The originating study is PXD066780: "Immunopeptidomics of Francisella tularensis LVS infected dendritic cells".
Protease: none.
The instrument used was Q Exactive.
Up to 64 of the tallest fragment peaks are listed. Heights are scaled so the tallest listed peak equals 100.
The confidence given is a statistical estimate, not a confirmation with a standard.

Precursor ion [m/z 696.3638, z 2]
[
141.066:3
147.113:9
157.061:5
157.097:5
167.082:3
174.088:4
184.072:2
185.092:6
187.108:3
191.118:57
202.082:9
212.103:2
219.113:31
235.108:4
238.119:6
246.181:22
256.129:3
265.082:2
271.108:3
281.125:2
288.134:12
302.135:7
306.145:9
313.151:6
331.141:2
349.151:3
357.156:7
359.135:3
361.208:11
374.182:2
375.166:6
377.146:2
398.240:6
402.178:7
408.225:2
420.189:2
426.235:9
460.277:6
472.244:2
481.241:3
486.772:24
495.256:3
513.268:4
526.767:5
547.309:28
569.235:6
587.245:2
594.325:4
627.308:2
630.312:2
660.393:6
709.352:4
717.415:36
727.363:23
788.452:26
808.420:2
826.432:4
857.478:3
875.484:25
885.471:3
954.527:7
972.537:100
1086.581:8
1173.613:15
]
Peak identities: 147.113 [y1], 246.181 [y2], 361.208 [y3], 460.277 [y4], 547.309 [y5], 660.393 [y6], 717.415 [y7], 788.452 [y8], 875.484 [y9], 972.537 [y10], 486.772 [y10(2+)], 1086.581 [y11], 1173.613 [y12], 219.113 [b2], 306.145 [b3], 420.189 [b4], 857.478 [y9-H2O], 954.527 [y10-H2O], 288.134 [b3-H2O], 402.178 [b4-H2O], 587.245 [b6-NH3], 191.118 [a2], 157.097 [int(PS-CO)], 167.082 [int(PS-H2O)], 174.088 [int(SN-CO)], 184.072 [int(SN-H2O)], 185.092 [int(PS)], 187.108 [int(SV)], 202.082 [int(SN)], 212.103 [int(NP)], 235.108 [int(FS)], 238.119 [int(PSA-H2O)], 256.129 [int(PSA)], 302.135 [int(SVD)], 313.151 [int(PSAG)], 331.141 [int(FSN-H2O)], 349.151 [int(FSN)], 426.235 [int(PSAGI)], 513.268 [int(PSAGIS)]
Top candidate: AFSNPSAGISVDVK, probability 0.99
PTMs: none; Elemental formula: C61H98N16O21; Precursor error: +2.7 ppm; Explained intensity: 83%; From protein: 5'-3' exonuclease PLD4 (Pld4, Q8BG07); Taxon: Mus musculus; Measured neutral mass: 1390.713 Da; Residues whose order the peaks leave open: A1-F2